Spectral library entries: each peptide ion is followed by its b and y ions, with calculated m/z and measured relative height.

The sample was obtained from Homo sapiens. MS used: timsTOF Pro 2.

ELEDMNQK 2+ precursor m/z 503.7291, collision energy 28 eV
[275.171:21] y2
[389.214:32] y3
[487.203:7] b4
[520.255:68] y4
[618.244:4] b5
[635.282:59] y5
[732.287:4] b6
[764.324:100] y6
[877.408:29] y7

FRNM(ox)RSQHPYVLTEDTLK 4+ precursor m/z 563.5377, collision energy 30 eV
[468.727:100] b7 2+
[537.257:26] b8 2+
[541.292:30] y9 2+
[565.255:50] b4
[585.783:39] b9 2+
[589.819:72] y10 2+
[605.314:40] y5
[667.315:80] b10 2+
[706.362:35] y6
[716.849:39] b11 2+
[819.446:69] y7
[823.915:51] b13 2+
[918.514:70] y8

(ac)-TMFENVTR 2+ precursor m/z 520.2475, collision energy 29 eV
[276.167:27] y2
[375.235:33] y3
[489.278:16] y4
[618.321:32] y5
[765.389:100] y6
[896.429:28] y7

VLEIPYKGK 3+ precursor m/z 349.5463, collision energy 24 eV
[332.229:51] y3
[495.293:45] y4
[592.345:100] y5
[705.429:68] y6
[834.472:39] y7

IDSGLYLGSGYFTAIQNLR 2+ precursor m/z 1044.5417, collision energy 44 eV
[373.172:28] b4
[486.256:100] b5
[530.305:53] y4
[643.389:40] y5
[649.319:47] b6
[714.426:18] y6
[762.403:30] b7
[815.473:45] y7
[819.425:48] b8
[906.457:30] b9
[962.542:42] y8
[963.478:50] b10
[1125.605:14] y9
[1126.542:35] b11
[1182.627:15] y10
[1269.659:17] y11
[1273.610:28] b12
[1326.680:16] y12
[1374.658:31] b13
[1439.764:36] y13

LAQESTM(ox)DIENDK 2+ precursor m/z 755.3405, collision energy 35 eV
[313.187:16] b3
[376.183:92] y3
[442.230:34] b4
[505.225:88] y4
[529.262:34] b5
[618.309:37] y5
[630.309:15] b6
[733.336:22] y6
[777.345:25] b7
[880.372:23] y7
[892.372:13] b8
[981.419:22] y8
[1005.456:25] b9
[1068.451:49] y9
[1134.498:25] b10
[1197.494:100] y10
[1248.541:26] b11
[1325.553:23] y11
[1363.568:9] b12
[1396.590:15] y12

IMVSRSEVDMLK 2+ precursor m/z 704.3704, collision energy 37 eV
[587.333:93] b5
[605.333:49] y5
[734.375:53] y6
[803.408:56] b7
[1017.503:67] b9
[1148.544:23] b10
[1163.609:100] y10
[1261.628:42] b11

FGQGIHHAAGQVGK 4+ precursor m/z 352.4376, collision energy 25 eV
[204.134:51] y2
[303.203:68] y3
[320.664:68] b6 2+
[333.156:38] b3
[460.230:54] b9 2+
[488.283:44] y5
[559.320:94] y6
[602.305:23] b12 2+
[630.334:81] y13 2+
[630.357:100] y7
[640.320:11] b6
[767.416:33] y8
[777.379:61] b7

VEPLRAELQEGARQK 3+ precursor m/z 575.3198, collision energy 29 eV
[229.118:6] b2
[280.169:6] y5 2+
[298.182:1] b5 2+
[408.720:5] y7 2+
[431.272:2] y3
[454.764:7] b8 2+
[465.262:5] y8 2+
[502.310:6] y4
[518.793:11] b9 2+
[559.331:11] y5
[595.356:3] b5
[611.825:5] b11 2+
[643.352:8] y11 2+
[666.393:3] b6
[688.374:11] y6
[699.894:8] y12 2+
[748.421:100] y13 2+
[789.423:4] b14 2+
[795.436:6] b7
[812.942:13] y14 2+
[816.432:5] y7
[908.520:7] b8
[929.516:2] y8
[1036.579:5] b9
[1058.559:4] y9
[1129.596:7] y10
[1165.621:2] b10

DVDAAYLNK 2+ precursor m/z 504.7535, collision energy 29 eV
[261.156:65] y2
[330.130:51] b3
[374.240:45] y3
[401.167:19] b4
[537.303:61] y4
[608.340:46] y5
[635.267:28] b6
[679.377:67] y6
[794.404:100] y7

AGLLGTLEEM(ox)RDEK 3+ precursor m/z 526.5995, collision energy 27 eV
[242.150:12] b3
[276.155:17] y2
[355.234:13] b4
[412.255:8] b5
[476.706:19] y7 2+
[513.303:5] b6
[533.248:19] y8 2+
[547.283:9] y4
[583.772:32] y9 2+
[612.282:100] y10 2+
[668.824:92] y11 2+
[694.319:24] y5
[725.366:19] y12 2+
[753.877:40] y13 2+
[823.361:32] y6
[952.404:13] y7
[1065.488:2] y8
[1166.536:2] y9
[1223.557:5] y10

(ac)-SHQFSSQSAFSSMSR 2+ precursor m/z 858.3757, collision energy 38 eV
[267.109:64] b2
[395.167:100] b3
[542.236:74] b4
[567.255:33] y5
[629.268:55] b5
[714.324:56] y6
[716.300:55] b6
[844.358:90] b7
[872.393:53] y8
[931.390:43] b8
[1000.452:11] y9
[1087.484:81] y10
[1149.496:41] b10
[1174.516:71] y11
[1321.584:82] y12
[1323.560:38] b12